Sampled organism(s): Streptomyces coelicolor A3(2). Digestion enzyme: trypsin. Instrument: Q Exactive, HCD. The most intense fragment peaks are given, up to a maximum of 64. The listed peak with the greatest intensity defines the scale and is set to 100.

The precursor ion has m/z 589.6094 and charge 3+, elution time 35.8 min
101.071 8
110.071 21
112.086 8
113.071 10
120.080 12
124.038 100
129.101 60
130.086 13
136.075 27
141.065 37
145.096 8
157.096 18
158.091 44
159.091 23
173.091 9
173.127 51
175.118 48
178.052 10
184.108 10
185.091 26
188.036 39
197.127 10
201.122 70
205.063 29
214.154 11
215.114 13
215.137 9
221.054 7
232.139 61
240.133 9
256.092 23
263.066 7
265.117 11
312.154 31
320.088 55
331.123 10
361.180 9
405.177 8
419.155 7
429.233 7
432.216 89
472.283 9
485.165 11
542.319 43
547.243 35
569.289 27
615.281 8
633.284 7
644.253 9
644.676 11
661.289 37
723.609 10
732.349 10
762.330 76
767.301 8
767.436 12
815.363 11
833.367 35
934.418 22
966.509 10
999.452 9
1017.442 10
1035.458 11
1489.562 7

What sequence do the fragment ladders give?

The neutral mass of the precursor (m/z 589.6094, 3+) is 1765.806 Da.

Reading the y ions from the C-terminus, with water plus a proton (19.018) as the start:
y1 175.118: +156.100 = R
y2 232.139: +57.021 = G
y3 361.180: +129.041 = E
y4 432.216: +71.036 = A
y5 547.243: +115.027 = D
y6 661.289: +114.046 = N
y7 762.330: +101.041 = T
y8 833.367: +71.037 = A
y9 934.418: +101.051 = T
y10 1035.458: +101.040 = T
Last y ion to MH+: 731.36 = residues left unassigned

b ladder as read from the N-terminus, with a proton (1.007) as the base:
b2 205.063: +204.056 = a gap that may be G + M(+15.99) (this step gives no order)
b3 320.088: +115.025 = D
b? 633.284: +313.196 = residues left unassigned
b? 732.349: +99.065 = V

These steps get as far as <gap 204.056>D<gap 313.196>VTTATNDAEGR, leaving the gaps open.

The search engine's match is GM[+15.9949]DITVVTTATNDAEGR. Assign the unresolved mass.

GM[+15.9949] weighs 204.057, for the gap of 204.056.
ITV weighs 313.200, for the gap of 313.196.
Whole peptide: calculated 1765.815 Da, measured 1765.806.

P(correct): 99%
Matched peaks: {"y1": 175.118, "y2": 232.139, "y3": 361.180, "y4": 432.216, "y5": 547.243, "y6": 661.289, "y7": 762.330, "y8": 833.367, "y9": 934.418, "y10": 1035.458, "b2": 205.063, "b3": 320.088, "b6": 633.284, "b7": 732.349, "y1-NH3": 158.091, "y2-NH3": 215.114, "y5-H2O^2": 265.117, "y6-NH3": 644.253, "y8-H2O": 815.363, "y10-H2O": 1017.442, "b2-CH4SO": 141.065, "b3-CH4SO": 256.092, "b6-CH4SO": 569.289, "b6-H2O": 615.281, "internal TA-CO": 145.096, "internal TA": 173.091, "internal TV-CO": 173.127, "internal IT-H2O": 197.127, "internal TV": 201.122, "internal IT": 215.137, "internal M[+15.9949]D": 263.066, "internal TND": 331.123, "internal DITV": 429.233, "immonium R-NH3": 112.086}